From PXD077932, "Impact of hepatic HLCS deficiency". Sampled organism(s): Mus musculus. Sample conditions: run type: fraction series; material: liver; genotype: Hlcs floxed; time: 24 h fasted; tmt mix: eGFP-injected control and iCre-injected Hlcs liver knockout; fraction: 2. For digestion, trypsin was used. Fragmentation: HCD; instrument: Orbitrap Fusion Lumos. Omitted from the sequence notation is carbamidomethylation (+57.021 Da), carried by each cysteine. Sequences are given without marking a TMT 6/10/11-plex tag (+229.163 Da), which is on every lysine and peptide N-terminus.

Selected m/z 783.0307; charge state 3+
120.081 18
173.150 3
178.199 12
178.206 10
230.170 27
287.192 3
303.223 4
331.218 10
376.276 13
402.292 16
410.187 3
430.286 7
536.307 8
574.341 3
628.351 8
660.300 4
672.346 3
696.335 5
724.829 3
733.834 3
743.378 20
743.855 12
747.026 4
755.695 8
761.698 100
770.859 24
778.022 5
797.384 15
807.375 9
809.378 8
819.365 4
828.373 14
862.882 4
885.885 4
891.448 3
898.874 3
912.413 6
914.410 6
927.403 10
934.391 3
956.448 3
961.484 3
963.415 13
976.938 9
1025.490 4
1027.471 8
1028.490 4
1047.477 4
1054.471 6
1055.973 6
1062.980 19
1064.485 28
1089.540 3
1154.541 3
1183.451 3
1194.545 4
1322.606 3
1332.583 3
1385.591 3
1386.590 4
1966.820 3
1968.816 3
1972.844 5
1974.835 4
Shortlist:
- TVM(+15.99)DDFAQFLDTCCK + a sodium ion in place of a proton (+21.982 Da) (site open) (0.90)
Source protein: Albumin (Alb, P07724); Location: 570-584; Species: Mus musculus; Measured neutral mass: 2346.070 Da
Explained peaks:
120.081 18 imm(F)
173.150 3 n/a
178.199 12 n/a
178.206 10 n/a
230.170 27 tag ion
287.192 3 n/a
303.223 4 a1+
331.218 10 b1+
376.276 13 y1+
402.292 16 a2+
410.187 3 n/a
430.286 7 b2+
536.307 8 y2+
574.341 3 n/a
628.351 8 b4-CH4SO+
660.300 4 n/a
672.346 3 n/a
696.335 5 y3+
724.829 3 n/a
733.834 3 n/a
743.378 20 b5-CH4SO+
743.855 12 n/a
747.026 4 n/a
755.695 8 n/a
761.698 100 precursor-CH4SO+++
770.859 24 y10++
778.022 5 n/a
797.384 15 y4+
807.375 9 b5+
809.378 8 n/a
819.365 4 y11-H2O++
828.373 14 y11++
862.882 4 n/a
885.885 4 y12++
891.448 3 n/a
898.874 3 n/a
912.413 6 n/a
914.410 6 n/a
927.403 10 n/a
934.391 3 y5+
956.448 3 n/a
961.484 3 b7-CH4SO+
963.415 13 n/a
976.938 9 n/a
1025.490 4 b7+
1027.471 8 n/a
1028.490 4 n/a
1047.477 4 y6+
1054.471 6 n/a
1055.973 6 n/a
1062.980 19 n/a
1064.485 28 n/a
1089.540 3 b8-CH4SO+
1154.541 3 n/a
1183.451 3 n/a
1194.545 4 y7+
1322.606 3 y8+
1332.583 3 n/a
1385.591 3 n/a
1386.590 4 n/a
1966.820 3 n/a
1968.816 3 n/a
1972.844 5 n/a
1974.835 4 n/a